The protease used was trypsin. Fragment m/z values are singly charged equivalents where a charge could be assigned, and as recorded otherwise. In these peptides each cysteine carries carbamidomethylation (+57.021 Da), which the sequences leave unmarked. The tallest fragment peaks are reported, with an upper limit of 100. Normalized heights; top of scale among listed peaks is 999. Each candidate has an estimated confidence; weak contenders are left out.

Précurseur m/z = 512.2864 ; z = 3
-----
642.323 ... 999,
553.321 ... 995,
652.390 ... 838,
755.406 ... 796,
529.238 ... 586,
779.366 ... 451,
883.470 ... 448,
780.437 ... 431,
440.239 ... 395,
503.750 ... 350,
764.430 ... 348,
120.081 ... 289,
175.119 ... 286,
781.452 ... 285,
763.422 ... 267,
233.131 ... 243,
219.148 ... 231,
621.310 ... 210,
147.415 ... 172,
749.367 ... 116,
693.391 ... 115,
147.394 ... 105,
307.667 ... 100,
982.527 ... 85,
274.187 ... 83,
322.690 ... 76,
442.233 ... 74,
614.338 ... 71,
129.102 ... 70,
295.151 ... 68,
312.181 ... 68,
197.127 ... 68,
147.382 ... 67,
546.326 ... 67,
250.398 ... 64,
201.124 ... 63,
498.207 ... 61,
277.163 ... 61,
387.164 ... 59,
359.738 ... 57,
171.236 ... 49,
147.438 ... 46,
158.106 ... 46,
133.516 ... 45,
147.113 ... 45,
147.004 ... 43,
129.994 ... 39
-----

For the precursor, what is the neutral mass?
It is 1533.837 Da, since (m/z − 1.00728) × 3 gives that value.

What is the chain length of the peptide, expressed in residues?
Length: 12 residues.

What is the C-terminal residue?
R = arginine.

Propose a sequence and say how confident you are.
ERNELLQVIQHR (prob. 0.99)

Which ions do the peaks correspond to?
175.119: y1 | 277.163: y4++ | 295.151: y2-NH3 | 312.181: y2 | 440.239: y3 | 442.233: b7++ | 529.238: b4 | 553.321: y4 | 642.323: b5 | 652.390: y5 | 755.406: b6 | 763.422: y6-NH3 | 780.437: y6 | 883.470: b7 | 982.527: b8

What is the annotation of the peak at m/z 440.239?
At m/z 440.239: y3, corresponding to the last 3 residues (QHR), charge 1+.

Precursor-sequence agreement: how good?
Calculation gives m/z 512.2865, hence an error of -0.1 ppm.

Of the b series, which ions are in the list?
b4, b5, b6, b7 and b8.

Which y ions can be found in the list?
y1, y2, y3, y4, y5 and y6.